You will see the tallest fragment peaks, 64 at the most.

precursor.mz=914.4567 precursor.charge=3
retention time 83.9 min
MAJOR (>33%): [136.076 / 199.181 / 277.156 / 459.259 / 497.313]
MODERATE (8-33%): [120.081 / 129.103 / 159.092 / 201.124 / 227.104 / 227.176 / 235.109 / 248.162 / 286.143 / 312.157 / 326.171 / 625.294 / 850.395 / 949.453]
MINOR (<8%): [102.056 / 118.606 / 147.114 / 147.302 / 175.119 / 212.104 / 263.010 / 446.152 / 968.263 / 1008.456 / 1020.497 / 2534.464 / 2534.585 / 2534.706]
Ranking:
- LYVWQDSDPEVLLYAVDFEPNTK, probable
Modified residues: none
Molecular formula: C128H185N27O40
Calculated mass: 2740.3272 Da
Share of listed intensity explained: 80%
Bonds covered: 7 of 22
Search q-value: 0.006
Observed mass: 2740.348 Da
Order not shown by the fragments: L1-Y2, V3-Y14, D17-E19, P20-N21
Fragment annotation:
E immonium 102.056
F immonium 120.081
y1-H2O 129.103
Y immonium 136.076
y1 147.114
W immonium 159.092
internal LL-CO 199.181
internal PN 212.104
internal PE 227.104
internal LL 227.176
internal YA 235.109
y2 248.162
b2 277.156
y5-NH3 2+ 286.143
internal PEV 326.171
internal QDSD 446.152
y4 459.259
y7 850.395
y8 949.453
y9 1020.497

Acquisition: Experimental condition: material: cell pellet. Digested with trypsin. Instrument used: Q Exactive.